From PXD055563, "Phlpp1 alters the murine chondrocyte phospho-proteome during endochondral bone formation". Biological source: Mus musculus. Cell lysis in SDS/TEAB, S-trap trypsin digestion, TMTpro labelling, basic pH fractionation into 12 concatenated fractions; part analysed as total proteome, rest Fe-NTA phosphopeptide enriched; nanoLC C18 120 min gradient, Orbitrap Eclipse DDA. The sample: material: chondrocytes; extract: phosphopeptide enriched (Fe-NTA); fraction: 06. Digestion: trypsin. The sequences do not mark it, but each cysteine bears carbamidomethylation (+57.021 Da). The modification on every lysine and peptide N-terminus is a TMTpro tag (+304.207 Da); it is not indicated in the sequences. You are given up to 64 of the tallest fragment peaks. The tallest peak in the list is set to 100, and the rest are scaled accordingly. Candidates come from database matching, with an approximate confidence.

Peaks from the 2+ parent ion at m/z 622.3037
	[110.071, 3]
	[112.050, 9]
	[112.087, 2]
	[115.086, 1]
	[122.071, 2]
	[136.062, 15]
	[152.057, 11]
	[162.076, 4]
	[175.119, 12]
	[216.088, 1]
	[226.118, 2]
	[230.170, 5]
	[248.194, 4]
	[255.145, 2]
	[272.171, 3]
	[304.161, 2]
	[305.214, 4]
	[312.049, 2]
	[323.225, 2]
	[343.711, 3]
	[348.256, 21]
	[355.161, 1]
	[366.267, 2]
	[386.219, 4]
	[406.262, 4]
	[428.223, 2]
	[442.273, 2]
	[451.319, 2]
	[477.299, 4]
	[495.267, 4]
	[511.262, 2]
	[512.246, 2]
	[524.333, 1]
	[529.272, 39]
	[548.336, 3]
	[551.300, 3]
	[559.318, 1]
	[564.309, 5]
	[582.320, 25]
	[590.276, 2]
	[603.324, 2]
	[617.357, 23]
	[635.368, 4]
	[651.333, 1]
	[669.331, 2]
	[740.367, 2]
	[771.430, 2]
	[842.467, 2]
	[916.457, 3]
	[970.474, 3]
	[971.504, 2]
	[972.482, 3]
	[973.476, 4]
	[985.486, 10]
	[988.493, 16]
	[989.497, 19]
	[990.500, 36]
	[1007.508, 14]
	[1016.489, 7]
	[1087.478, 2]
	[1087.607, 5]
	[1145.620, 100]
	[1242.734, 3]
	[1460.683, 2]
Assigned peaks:
175.119,y1
304.161,y2
529.272,y5
406.262,b1
477.299,b2
548.336,b3
511.262,y5-18
512.246,y5-17
669.331,y7-98
740.367,y8-98
617.357,b4-98
771.430,b6-98
842.467,b7-98
971.504,b8-98
226.118,internal PGA
355.161,internal PGAE
112.087,immonium R-17
305.214,intact tag
Match: TAAS[+79.9663]PGAER
Match confidence: confident
Competing matches: none in contention
Formula: C42[13C]7H84N13[15N]2O20P; Calculated monoisotopic mass: 1242.5930 Da; Mass error: -0.1 ppm; Share of listed intensity explained: 23%; Bond coverage: 6 of 8; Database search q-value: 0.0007; Taxon: Mus musculus; Precursor neutral mass: 1242.593 Da; Residues the ladder does not order: P5-A7